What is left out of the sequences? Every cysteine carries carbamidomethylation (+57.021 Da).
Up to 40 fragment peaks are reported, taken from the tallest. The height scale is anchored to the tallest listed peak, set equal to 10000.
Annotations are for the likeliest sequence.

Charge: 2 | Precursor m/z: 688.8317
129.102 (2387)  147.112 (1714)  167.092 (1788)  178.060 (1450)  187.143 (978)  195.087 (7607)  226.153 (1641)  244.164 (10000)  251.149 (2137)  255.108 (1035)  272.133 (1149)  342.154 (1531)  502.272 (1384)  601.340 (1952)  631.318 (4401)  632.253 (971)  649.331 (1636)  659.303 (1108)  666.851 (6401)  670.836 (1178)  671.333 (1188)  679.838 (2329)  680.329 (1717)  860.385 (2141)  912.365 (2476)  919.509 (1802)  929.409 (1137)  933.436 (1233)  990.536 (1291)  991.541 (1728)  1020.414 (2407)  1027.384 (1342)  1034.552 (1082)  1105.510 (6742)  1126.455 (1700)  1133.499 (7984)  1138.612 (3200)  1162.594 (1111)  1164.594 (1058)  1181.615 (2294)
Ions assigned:
- 129.102: y1-H2O
- 147.112: y1
- 226.153: y2-H2O
- 244.164: y2
- 255.108: b2-NH3
- 272.133: b2
- 631.318: y10²⁺
- 860.385: b7
- 1020.414: b8
- 1105.510: a9
- 1133.499: b9
What it could be:
1. DRPSFQECLPK - 0.99
Modified residues: only the fixed ones | Molecular formula: C59H93N17O19S | Precursor mass error: -4.8 ppm | Organism: Homo sapiens

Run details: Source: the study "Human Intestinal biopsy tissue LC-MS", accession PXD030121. Sample: Homo sapiens. The sample: material: colon biopsy tissue; clinical group: severe ulcerative colitis; treatment: none (no infliximab history). Protein digestion was performed with trypsin. Spectra were acquired by HCD fragmentation; the instrument was Orbitrap Exploris 480.